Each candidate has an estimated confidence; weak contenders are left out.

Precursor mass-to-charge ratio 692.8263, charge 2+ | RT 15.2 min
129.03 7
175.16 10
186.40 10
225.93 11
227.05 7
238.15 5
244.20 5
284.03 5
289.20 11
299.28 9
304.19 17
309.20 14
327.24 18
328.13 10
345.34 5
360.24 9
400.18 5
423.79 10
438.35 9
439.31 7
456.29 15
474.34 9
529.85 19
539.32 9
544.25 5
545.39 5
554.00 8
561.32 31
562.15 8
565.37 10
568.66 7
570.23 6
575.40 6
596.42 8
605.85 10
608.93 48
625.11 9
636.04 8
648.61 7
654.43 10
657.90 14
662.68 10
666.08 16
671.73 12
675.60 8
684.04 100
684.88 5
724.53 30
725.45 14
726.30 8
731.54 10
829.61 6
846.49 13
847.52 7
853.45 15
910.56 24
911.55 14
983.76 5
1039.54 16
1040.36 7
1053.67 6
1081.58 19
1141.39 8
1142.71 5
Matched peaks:
y1: 175.16
b3-H2O: 238.15
a4: 299.28
y2: 304.19
b4-H2O: 309.20
b4: 327.24
y7++: 423.79
y9++: 529.85
b6: 539.32
y10++: 565.37
b12++: 605.85
y11++: 608.93
b7: 654.43
prec-H2O++: 684.04
y6: 731.54
y7: 846.49
y7 13C: 847.52
a11: 1053.67
b11: 1081.58
First choice: APSAPDDAAREER (confident)
Chemical formula: C55H89N19O23 | Error: +0.1 ppm | Explained intensity: 43% | Backbone bonds with an ion: 7 of 12 | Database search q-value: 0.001 | Residues whose order the peaks leave open: A1-P2, P5-D6, A8-E11

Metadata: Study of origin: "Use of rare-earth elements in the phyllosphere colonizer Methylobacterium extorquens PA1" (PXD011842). In terms of species, the sample is from Methylorubrum extorquens PA1. The sample: strain: PA1; material: bacterial cells. Proteins were proteolysed with trypsin. Tandem mass spectra were obtained on Orbitrap Fusion by means of HCD fragmentation. Fragment tolerance: 0.5 m/z.